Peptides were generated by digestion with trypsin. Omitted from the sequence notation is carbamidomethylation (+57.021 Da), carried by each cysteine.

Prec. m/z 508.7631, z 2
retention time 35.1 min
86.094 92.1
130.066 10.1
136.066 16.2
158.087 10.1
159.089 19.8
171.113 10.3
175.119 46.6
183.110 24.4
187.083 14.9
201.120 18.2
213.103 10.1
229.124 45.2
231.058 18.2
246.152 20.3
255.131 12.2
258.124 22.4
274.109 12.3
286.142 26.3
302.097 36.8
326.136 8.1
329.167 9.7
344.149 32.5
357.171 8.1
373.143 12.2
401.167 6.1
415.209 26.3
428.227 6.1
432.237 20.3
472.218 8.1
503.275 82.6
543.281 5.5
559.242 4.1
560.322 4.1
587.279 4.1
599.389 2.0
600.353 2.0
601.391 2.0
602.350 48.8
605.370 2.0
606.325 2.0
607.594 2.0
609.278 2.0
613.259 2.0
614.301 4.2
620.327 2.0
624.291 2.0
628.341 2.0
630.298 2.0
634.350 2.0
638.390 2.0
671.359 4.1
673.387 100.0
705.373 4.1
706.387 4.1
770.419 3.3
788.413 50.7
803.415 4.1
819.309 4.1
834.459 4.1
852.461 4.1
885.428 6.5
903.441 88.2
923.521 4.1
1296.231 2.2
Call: LDWNLAER (prob. 60%); IDDARAEAR (prob. 15%)
Observed mass: 1015.512 Da
Assignments, taking the likeliest candidate:
86.094 92.1 (imm(L/I))
130.066 10.1 (?)
136.066 16.2 (?)
158.087 10.1 (y1-17)
159.089 19.8 (imm(W))
171.113 10.3 (?)
175.119 46.6 (y1)
183.110 24.4 (?)
187.083 14.9 (?)
201.120 18.2 (a2)
213.103 10.1 (?)
229.124 45.2 (b2)
231.058 18.2 (?)
246.152 20.3 (?)
255.131 12.2 (?)
258.124 22.4 (?)
274.109 12.3 (?)
286.142 26.3 (y2-18)
302.097 36.8 (?)
326.136 8.1 (?)
329.167 9.7 (?)
344.149 32.5 (?)
357.171 8.1 (?)
373.143 12.2 (?)
401.167 6.1 (?)
415.209 26.3 (b3)
428.227 6.1 (?)
432.237 20.3 (?)
472.218 8.1 (?)
503.275 82.6 (?)
543.281 5.5 (?)
559.242 4.1 (?)
560.322 4.1 (?)
587.279 4.1 (?)
599.389 2.0 (?)
600.353 2.0 (?)
601.391 2.0 (?)
602.350 48.8 (y5)
605.370 2.0 (?)
606.325 2.0 (?)
607.594 2.0 (?)
609.278 2.0 (?)
613.259 2.0 (?)
614.301 4.2 (?)
620.327 2.0 (?)
624.291 2.0 (b5-18)
628.341 2.0 (?)
630.298 2.0 (?)
634.350 2.0 (?)
638.390 2.0 (?)
671.359 4.1 (?)
673.387 100.0 (?)
705.373 4.1 (?)
706.387 4.1 (?)
770.419 3.3 (y6-18)
788.413 50.7 (y6)
803.415 4.1 (?)
819.309 4.1 (?)
834.459 4.1 (?)
852.461 4.1 (?)
885.428 6.5 (y7-18)
903.441 88.2 (y7)
923.521 4.1 (?)
1296.231 2.2 (?)